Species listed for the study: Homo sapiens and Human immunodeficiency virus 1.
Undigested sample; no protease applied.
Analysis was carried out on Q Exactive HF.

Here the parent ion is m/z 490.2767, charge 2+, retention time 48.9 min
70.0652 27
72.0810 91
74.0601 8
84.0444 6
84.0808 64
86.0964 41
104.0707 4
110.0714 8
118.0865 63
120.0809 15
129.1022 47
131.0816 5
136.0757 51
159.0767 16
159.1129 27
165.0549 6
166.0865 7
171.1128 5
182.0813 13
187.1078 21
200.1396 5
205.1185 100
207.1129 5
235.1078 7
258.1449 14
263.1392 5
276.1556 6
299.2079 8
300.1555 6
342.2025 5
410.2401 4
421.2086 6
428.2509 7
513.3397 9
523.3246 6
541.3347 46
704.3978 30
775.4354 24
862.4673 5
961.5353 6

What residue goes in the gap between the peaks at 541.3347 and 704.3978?
It works out to 163.0631, which fits tyrosine (Y) (residue mass 163.0633).

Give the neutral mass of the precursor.
That works out to 978.539 Da: (m/z − 1.00728) × 2.

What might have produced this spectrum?
KAVEIYASV, probability 99%

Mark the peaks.
118.0865 = y(1); 205.1185 = y(2); 276.1556 = y(3); 200.1396 = b(2); 299.2079 = b(3); 428.2509 = b(4); 541.3347 = b(5); 704.3978 = b(6); 775.4354 = b(7); 862.4673 = b(8); 187.1078 = y(2)-H2O; 258.1449 = y(3)-H2O; 421.2086 = y(4)-H2O; 410.2401 = b(4)-H2O; 523.3246 = b(5)-H2O; 513.3397 = a(5); 131.0816 = internal-AS-CO; 159.0767 = internal-AS; 171.1128 = internal-AV; 207.1129 = internal-YA-CO; 235.1078 = internal-YA; 300.1555 = internal-AVE; 342.2025 = internal-VEI; 72.0810 = immonium V; 84.0444 = immonium E-H2O; 84.0808 = immonium K-NH3; 86.0964 = immonium L/I; 136.0757 = immonium Y